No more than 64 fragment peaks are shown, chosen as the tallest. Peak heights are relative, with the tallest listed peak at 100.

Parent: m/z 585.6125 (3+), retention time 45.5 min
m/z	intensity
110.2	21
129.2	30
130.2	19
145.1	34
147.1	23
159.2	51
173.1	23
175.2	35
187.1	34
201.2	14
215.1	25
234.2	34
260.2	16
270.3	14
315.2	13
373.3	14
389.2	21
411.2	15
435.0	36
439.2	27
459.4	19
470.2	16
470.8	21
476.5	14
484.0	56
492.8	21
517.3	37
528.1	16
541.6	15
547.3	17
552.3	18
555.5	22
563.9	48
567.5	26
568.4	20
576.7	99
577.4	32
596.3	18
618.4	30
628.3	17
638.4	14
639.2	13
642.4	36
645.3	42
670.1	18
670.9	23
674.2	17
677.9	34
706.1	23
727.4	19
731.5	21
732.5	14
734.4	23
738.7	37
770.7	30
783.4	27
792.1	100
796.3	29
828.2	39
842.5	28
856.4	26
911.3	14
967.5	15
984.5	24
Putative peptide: ATDIAH[Carbamidomethyl]NC[Carbamidomethyl]GLQQVDR (confidence 70%)
Observed mass: 1753.816 Da
Peak assignments:
a2	145.1
b2	173.1
y1	175.2
a3	260.2
y3	389.2
b8^2+	470.8
y4	517.3
y5-NH3	628.3
y10^2+	642.4
y5	645.3
y11^2+	677.9
y12^2+	734.4
y13^2+	792.1
y14^2+	842.5

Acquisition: The peptides come from proteins digested with trypsin. The measurements were made on Orbitrap Fusion Lumos. Low-resolution MS/MS; allow 0.5 m/z on fragment masses.